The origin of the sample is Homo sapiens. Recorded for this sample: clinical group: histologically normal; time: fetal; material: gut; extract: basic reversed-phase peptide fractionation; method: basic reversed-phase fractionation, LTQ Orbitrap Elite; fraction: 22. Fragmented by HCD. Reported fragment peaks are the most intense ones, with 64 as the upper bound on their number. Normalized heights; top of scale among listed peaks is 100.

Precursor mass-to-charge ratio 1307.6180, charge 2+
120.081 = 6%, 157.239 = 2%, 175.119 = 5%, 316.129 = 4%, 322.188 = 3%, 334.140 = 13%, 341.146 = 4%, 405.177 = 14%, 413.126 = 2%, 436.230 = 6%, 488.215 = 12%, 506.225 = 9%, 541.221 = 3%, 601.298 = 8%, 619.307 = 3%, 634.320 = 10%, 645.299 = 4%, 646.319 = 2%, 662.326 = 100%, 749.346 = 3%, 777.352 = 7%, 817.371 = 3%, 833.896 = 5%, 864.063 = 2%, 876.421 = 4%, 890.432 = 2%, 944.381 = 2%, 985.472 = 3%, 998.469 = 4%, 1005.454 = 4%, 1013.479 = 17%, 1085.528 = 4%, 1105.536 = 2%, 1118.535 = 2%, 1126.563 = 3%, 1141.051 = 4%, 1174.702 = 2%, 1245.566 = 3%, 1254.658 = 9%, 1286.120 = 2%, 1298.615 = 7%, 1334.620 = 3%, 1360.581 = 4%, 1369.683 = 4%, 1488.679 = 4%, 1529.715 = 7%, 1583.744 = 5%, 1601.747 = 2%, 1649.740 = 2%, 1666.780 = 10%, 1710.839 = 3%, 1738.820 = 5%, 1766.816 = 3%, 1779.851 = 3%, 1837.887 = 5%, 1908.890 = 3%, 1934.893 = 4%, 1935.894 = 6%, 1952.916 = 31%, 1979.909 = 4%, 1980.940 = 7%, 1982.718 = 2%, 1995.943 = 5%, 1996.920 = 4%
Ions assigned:
175.119 y1
322.188 y2
436.230 y3
662.326 y5
777.352 y6
876.421 y7
1013.479 y8
1126.563 y9
1254.658 y10
1369.683 y11
1529.715 y12
1666.780 y13
833.896 y13^2
1779.851 y14
890.432 y14^2
1908.890 y15
1995.943 y16
998.469 y16^2
506.225 b4
619.307 b5
1085.528 b9
1245.566 b10
1360.581 b11
1488.679 b12
1601.747 b13
1738.820 b14
1837.887 b15
1952.916 b16
645.299 y5-NH3
1649.740 y13-NH3
488.215 b4-H2O
601.298 b5-H2O
817.371 b7-H2O
1583.744 b13-H2O
1934.893 b16-H2O
1935.894 b16-NH3
1298.615 precursor-H2O^2
341.146 internal-PEN
413.126 internal-HC(cam)D
541.221 internal-HC(cam)DK
120.081 imm(F)
Leading candidate: (ac)-TFSQLSELHC(cam)DKLHVDPENFR, confident
Elemental formula: C114H172N32O37S
Calculated mass: 2613.2282 Da
Share of listed intensity explained: 78%
Protein: Hemoglobin subunit delta (HBD, P02042)
Protein positions: 85-105
Species: Homo sapiens
Precursor neutral mass: 2613.221 Da
Stretches of unproven order: T1-Q4, P17-E18